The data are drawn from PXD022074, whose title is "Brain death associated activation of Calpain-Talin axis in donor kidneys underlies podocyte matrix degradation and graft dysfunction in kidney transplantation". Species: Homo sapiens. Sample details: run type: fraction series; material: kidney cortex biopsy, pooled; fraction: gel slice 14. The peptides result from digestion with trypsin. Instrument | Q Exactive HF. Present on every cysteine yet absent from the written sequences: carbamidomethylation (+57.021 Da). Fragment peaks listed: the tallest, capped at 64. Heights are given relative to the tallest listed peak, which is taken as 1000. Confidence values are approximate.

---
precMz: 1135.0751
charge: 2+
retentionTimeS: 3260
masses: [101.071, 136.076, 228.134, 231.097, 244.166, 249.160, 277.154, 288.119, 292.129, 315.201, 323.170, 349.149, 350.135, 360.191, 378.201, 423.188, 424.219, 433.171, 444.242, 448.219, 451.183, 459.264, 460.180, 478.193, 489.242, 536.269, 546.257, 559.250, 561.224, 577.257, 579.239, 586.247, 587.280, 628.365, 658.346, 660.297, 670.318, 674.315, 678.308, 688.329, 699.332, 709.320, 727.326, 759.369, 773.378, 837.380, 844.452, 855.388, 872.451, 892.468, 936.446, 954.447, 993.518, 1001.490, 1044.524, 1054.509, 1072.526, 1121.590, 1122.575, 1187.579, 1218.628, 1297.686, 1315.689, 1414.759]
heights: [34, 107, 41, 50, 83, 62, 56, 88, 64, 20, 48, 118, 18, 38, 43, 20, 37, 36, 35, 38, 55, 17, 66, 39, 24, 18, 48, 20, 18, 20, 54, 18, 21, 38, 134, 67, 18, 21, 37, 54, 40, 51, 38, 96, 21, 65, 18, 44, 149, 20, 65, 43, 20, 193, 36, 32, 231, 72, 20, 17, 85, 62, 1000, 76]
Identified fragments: [(244.17, "y2 +PK"), (315.20, "y3 +A"), (444.24, "y4 +E"), (628.37, "y6 +AI"), (892.47, "y8 +YT"), (993.52, "y9 +T"), (1121.59, "y11 +GA"), (1218.63, "y12 +P"), (1315.69, "y13 +P"), (658.35, "y13 2+"), (1414.76, "y14 +V"), (277.15, "b2 +LY"), (378.20, "b3 +T"), (727.33, "b6 +EGY"), (855.39, "b7 +Q"), (954.45, "b8 +V"), (1297.69, "y13-H2O"), (844.45, "y16-H2O 2+"), (360.19, "b3-H2O"), (489.24, "b4-H2O"), (546.26, "b5-H2O"), (709.32, "b6-H2O"), (837.38, "b7-H2O"), (936.45, "b8-H2O"), (1187.58, "b11-H2O"), (249.16, "a2"), (699.33, "a6"), (228.13, "int QV"), (231.10, "int TE"), (288.12, "int TEG"), (292.13, "int YQ"), (323.17, "int PPGA"), (349.15, "int GYQ"), (350.14, "int EGY"), (424.22, "int PPGAT"), (448.22, "int GYQV"), (451.18, "int YTEG"), (478.19, "int EGYQ"), (587.28, "int PPGATY"), (101.07, "imm Q"), (136.08, "imm Y")]
Possible sequences:
#1 LYTEGYQVPPGATYTAIEAPK (99%)
Error: +1.9 ppm
Share of listed intensity explained: 71%
Observed mass: 2268.136 Da
Residues the ladder does not order: L1-Y2, E4-Y6, G11-A12, Y14-T15, A16-I17, P20-K21